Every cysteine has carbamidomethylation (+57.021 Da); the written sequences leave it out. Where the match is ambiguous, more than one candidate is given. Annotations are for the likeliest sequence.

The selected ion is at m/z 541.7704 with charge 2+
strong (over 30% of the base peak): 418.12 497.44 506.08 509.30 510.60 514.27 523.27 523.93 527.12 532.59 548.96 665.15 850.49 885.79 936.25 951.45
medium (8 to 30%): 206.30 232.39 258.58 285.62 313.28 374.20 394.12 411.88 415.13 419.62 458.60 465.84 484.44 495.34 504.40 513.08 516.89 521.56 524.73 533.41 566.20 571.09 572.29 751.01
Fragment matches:
b_4 418.12
y_4 495.34
precursor-H2O²⁺ 532.59
y_5 566.20
b_6-NH3 571.09
y_6 665.15
b_7 751.01
y_8 850.49
b_9 936.25
y_9 951.45
Sequence: MTNAVAYGQK (confidence 99%)
Formula: C46H75N13O15S; Theoretical neutral mass: 1081.5226 Da; Explained intensity: 33%; Cleavages seen: 7 of 9; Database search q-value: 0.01; Protein's organism: Trichococcus patagoniensis; Neutral mass: 1081.526 Da; Residues the ladder does not order: N3-A4, G8-Q9

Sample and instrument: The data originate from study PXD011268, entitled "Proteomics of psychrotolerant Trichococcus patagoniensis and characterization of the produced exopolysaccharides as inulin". The sample is from Trichococcus patagoniensis. Conditions of this sample: strain: DSM 18806T; material: cells; treatment: growth at 0 °C; extract: French press lysate, in-gel tryptic digest; fraction: gel slice a. Enzyme: trypsin. The spectra come from LTQ Orbitrap, and fragmentation was by CID. Fragment masses are of low resolution, good to about 0.5 m/z.